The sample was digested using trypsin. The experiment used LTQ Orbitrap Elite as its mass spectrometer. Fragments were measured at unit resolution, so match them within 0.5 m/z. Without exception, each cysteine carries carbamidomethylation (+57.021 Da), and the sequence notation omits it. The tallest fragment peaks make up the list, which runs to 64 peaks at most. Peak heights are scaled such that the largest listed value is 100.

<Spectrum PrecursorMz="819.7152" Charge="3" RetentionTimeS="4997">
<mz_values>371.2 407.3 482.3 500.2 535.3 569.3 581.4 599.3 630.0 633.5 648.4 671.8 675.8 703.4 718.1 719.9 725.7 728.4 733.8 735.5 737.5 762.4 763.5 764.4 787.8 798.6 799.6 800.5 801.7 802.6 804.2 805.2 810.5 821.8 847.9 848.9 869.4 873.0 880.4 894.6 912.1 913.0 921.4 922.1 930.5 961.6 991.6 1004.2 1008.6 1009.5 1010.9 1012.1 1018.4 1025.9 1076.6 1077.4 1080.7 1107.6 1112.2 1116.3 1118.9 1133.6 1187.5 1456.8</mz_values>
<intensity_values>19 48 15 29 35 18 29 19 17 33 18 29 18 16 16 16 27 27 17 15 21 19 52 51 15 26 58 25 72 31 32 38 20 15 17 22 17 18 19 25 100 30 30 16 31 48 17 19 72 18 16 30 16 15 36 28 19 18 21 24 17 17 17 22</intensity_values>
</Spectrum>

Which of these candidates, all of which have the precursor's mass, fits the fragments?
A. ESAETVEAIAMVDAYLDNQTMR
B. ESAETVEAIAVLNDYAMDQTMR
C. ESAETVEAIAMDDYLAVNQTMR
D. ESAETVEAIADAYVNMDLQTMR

Answer: D, ESAETVEAIADAYVNMDLQTMR.

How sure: secure
Ion assignments:
912.1	y16-H2O++
1008.6	y8
763.5	y6
407.3	y3
1076.6	b20++
535.3	y4
930.5	b9
921.4	y16++
1012.1	y18-H2O++
500.2	b5-H2O
728.4	b7-H2O
725.7	b14++
894.6	y7
1456.8	y12
1112.2	y20-H2O++
599.3	b6-H2O
648.4	y5
675.8	b13++
1107.6	y9
1009.5	y8 13C
1187.5	b12
719.9	y12-H2O++